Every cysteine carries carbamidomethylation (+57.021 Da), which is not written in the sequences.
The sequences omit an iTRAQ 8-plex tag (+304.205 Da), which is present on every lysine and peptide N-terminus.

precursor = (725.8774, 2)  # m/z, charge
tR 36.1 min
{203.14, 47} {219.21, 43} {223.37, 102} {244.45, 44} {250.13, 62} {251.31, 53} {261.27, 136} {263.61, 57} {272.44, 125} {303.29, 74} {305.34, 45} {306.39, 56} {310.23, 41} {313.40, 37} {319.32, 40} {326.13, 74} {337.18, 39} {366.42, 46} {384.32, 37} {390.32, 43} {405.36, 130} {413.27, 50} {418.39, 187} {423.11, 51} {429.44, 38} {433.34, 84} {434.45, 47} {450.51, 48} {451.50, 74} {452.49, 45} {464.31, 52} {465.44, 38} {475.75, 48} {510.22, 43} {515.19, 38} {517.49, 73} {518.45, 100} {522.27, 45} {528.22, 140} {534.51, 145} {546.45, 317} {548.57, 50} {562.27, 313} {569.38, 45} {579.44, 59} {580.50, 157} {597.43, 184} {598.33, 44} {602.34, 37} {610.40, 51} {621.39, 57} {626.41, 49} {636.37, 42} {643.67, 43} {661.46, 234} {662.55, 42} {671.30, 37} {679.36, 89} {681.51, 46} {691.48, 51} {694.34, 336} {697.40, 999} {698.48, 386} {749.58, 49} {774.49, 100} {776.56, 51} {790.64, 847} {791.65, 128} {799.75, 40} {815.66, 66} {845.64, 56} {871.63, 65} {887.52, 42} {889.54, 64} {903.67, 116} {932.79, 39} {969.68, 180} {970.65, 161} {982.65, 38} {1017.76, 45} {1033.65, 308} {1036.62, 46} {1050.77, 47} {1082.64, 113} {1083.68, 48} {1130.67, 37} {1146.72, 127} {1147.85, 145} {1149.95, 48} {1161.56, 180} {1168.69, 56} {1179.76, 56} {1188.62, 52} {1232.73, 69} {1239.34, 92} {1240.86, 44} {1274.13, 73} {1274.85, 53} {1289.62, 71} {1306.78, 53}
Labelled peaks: 661.46 [y5], 776.56 [y6], 1033.65 [y9], 418.39 [b1], 546.45 [b3], 790.64 [b5], 903.67 [b6], 1050.77 [b7], 1147.85 [b8], 384.32 [y3-NH3], 887.52 [y7-H2O], 518.45 [a3], 662.55 [y5 M+1], 791.65 [b5 M+1]
First choice: LGAEDIM[Oxidation]PER, probability 99%
PTMs: oxidation on M7
Error: -2.6 ppm
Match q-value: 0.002
Observed mass: 1449.740 Da
Order not shown by the fragments: G2-A3, E9-R10

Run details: Sample organism: Rattus rattus. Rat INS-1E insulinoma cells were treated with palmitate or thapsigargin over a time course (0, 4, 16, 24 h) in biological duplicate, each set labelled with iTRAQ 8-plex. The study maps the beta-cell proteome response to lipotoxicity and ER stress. Recorded for this sample: material: INS-1E insulinoma cells; strain: INS-1E. Protease for the digest: trypsin. Acquisition details: instrument LTQ Orbitrap Velos, fragmentation CID. MS2 resolution: low (0.5 m/z tolerance).